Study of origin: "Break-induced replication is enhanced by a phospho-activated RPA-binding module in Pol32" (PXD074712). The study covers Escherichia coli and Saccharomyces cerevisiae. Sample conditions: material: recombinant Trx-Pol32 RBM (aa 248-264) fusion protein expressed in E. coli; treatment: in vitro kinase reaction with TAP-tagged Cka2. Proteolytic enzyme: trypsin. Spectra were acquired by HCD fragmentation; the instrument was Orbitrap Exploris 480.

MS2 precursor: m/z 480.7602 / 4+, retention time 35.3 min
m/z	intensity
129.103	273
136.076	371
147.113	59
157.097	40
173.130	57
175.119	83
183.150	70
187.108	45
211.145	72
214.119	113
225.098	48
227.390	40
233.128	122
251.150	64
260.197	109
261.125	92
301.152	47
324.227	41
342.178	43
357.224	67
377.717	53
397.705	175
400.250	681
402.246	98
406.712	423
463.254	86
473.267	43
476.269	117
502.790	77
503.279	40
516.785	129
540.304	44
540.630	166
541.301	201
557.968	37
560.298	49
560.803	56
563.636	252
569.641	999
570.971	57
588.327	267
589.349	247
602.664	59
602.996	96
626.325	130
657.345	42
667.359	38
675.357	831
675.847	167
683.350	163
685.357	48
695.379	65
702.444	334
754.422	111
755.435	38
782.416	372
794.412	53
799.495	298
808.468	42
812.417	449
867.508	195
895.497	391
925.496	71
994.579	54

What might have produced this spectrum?
GGVSLRPGDGVIHSWLNR
How sure: very high, 99%

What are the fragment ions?
175.119 y1, 402.246 y3, 588.327 y4, 675.357 y5, 812.417 y6, 406.712 y6++, 925.496 y7, 463.254 y7++, 541.301 y9++, 675.847 y12++, 540.630 y14+++, 569.641 y15+++, 602.664 y16+++, 214.119 b3, 301.152 b4, 657.345 y5-H2O, 794.412 y6-H2O, 397.705 y6-H2O++, 129.103 int. GV-CO, 157.097 int. GV, 187.108 int. VS, 225.098 int. HS, 251.150 int. IH, 357.224 int. SLR, 602.996 y16+++ M+1

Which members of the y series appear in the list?
y1, y3, y4, y5, y6, y7, y9, y12, y14, y15 and y16.

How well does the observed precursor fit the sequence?
Calculated m/z 480.7604 implies an error of -0.5 ppm.

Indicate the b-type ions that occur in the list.
b3 and b4.